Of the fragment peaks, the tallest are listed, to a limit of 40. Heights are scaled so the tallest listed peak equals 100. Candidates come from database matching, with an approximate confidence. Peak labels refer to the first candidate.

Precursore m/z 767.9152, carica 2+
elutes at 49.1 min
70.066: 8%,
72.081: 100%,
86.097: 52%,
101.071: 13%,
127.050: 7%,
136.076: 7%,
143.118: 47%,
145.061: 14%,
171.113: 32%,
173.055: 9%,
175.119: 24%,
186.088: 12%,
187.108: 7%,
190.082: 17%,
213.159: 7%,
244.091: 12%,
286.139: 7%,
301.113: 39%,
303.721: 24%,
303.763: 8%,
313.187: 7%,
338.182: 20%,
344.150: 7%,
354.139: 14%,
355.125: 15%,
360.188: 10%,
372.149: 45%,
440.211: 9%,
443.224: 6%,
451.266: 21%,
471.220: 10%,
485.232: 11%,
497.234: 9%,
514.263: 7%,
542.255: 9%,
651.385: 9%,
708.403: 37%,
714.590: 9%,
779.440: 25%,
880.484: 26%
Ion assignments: 175.119 is y1, 338.182 is y2, 451.266 is y3, 651.385 is y5, 708.403 is y6, 779.440 is y7, 880.484 is y8, 171.113 is b2, 286.139 is b3, 471.220 is b5, 542.255 is b6, 143.118 is a2, 443.224 is a5, 514.263 is a6, 127.050 is internal GS-H2O, 145.061 is internal GS, 173.055 is internal DG, 186.088 is internal GQ, 244.091 is internal ADG, 301.113 is internal DGQ, 313.187 is internal QAL, 372.149 is internal ADGQ, 72.081 is imm V, 86.097 is imm L/I, 101.071 is imm Q, 136.076 is imm Y
Proposed peptide: VADGQALTAGSIIYR (very high, 99%)
Formula: C67H111N19O22; Mass error: +0.5 ppm; Intensity explained: 79%; Backbone bonds with an ion: 11 of 14; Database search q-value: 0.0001; Protein match: Large ribosomal subunit protein bL27 (rpmA, A0A3F3GZM8); Order taken from the database: V1-A2, G4-Q5, S11-I12

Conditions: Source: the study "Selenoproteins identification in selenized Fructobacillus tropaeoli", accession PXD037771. Sampled organism(s): Fructobacillus tropaeoli. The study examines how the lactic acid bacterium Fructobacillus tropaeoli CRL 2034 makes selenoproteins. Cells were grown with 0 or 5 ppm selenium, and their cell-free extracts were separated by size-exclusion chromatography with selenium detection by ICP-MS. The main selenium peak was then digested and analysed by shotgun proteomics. The sample: strain: CRL 2034; material: cell-free extract; medium: MRSf; time: 24 h growth; extract: size-exclusion chromatography selenium peak fraction, trypsin digest. Proteolysis: trypsin. MS/MS on Q Exactive HF, fragmentation by HCD.